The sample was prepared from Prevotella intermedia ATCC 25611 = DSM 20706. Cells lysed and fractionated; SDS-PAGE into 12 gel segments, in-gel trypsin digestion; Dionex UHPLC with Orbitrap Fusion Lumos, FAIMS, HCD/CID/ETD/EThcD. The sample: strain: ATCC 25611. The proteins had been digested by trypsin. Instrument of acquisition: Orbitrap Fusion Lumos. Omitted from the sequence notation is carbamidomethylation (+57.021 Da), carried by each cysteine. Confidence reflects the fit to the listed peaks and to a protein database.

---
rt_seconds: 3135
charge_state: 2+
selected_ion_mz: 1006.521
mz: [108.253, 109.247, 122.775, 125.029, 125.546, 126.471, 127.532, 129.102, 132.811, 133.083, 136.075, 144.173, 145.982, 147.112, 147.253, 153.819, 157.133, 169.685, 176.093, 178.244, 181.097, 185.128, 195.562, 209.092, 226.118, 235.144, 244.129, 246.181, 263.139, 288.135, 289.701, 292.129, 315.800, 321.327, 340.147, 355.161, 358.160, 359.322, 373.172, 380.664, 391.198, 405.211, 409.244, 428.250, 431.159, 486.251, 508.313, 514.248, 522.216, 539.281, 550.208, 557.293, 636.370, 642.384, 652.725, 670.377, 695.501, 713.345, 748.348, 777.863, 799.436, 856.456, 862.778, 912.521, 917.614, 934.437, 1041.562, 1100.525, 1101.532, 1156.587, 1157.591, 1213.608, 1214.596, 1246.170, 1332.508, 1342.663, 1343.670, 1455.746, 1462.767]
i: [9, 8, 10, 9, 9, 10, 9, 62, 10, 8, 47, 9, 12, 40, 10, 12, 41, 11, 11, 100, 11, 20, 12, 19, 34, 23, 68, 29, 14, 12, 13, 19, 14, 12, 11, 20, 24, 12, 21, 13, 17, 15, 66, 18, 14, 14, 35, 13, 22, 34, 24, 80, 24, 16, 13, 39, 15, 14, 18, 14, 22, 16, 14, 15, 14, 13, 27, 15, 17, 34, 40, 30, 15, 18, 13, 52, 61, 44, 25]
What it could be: {"AIDKELWDEIYQVYVK": "99%"}
PTMs: none
Share of listed intensity explained: 64%
Cleavages seen: 13 of 15
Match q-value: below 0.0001
Measured neutral mass: 2011.027 Da
Order not shown by the fragments: A1-I2, D3-K4
Interpreted peaks: 557.293 [b5], 244.129 [int(DK)], 409.244 [y3], 129.102 [y1-H2O], 1343.670 [y10+i], 1342.663 [y10], 136.075 [immonium Y], 1455.746 [y11], 157.133 [a2], 1157.591 [y9+i], 147.112 [y1], 670.377 [b6], 508.313 [y4], 1156.587 [y9], 539.281 [b5-H2O], 1213.608 [b10], 246.181 [y2], 1041.562 [y8], 636.370 [y5], 358.160 [int(DEI)], 235.144 [int(VY-CO)], 799.436 [y6], 373.172 [int(DKE)], 185.128 [b2], 355.161 [int(DKE-H2O)], 292.129 [int(YQ)], 428.250 [b4], 1101.532 [b9+i], 391.198 [int(YQV)], 642.384 [a6], 856.456 [b7], 1100.525 [b9], 405.211 [int(IYQ)], 912.521 [y7], 431.159 [int(WDE)], 263.139 [int(VY)], 340.147 [int(DEI-H2O)]